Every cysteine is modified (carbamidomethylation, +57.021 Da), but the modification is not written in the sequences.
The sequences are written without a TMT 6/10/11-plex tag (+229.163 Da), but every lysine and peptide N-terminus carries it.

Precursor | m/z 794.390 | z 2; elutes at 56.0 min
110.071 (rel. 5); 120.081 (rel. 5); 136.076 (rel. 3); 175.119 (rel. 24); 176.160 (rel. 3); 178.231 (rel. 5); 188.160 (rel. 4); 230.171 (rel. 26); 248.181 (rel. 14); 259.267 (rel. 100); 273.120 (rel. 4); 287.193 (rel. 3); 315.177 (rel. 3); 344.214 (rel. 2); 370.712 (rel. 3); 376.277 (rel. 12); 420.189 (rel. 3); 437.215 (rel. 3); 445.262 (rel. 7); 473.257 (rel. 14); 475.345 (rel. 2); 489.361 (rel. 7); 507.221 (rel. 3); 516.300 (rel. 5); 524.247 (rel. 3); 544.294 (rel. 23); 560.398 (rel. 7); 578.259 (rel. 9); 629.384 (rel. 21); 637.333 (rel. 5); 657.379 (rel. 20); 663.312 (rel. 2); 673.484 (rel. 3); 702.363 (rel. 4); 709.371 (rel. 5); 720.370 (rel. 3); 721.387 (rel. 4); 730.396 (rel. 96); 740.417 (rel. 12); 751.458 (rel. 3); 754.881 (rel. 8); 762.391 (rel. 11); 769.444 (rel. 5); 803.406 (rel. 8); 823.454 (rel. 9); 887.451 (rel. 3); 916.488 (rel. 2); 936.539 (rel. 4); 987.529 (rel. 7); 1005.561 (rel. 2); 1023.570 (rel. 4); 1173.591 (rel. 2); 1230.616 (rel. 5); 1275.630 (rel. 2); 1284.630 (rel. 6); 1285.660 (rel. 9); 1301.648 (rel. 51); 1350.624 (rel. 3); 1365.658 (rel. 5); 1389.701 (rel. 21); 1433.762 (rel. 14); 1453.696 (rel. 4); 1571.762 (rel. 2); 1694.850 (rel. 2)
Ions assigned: 175.12 = y1; 437.22 = y3; 524.25 = y4; 637.33 = y5; 287.19 = b1; 344.21 = b2; 473.26 = b3; 544.29 = b4; 657.38 = b5; 273.12 = y2-NH3; 420.19 = y3-NH3; 507.22 = y4-NH3; 720.37 = y6-CH4SO; 740.42 = b6-CH4SO; 887.45 = b7-CH4SO; 445.26 = a3; 516.30 = a4; 629.38 = a5; 762.39 = prec-CH4SO++; 120.08 = imm. F; 230.17 = tag ion
Proposed peptides:
#1 GGEAIM(+15.99)M(+15.99)LSFDR 99%
Modified residues: oxidation on M6 and oxidation on M7
Elemental formula: C64[13C]4H111N16[15N]O22S2
Matched intensity: 30%
Bonds covered: 9 of 11
Order taken from the database: F10-D11

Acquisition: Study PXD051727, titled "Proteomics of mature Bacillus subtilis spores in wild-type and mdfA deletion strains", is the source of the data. The biological source of the sample is Bacillus subtilis PY79. Recorded for this sample: strain: PY79; material: mature spores; extract: high pH reversed-phase peptide fraction; fraction: 3. The digesting enzyme was trypsin. The experiment used Orbitrap Fusion as its mass spectrometer.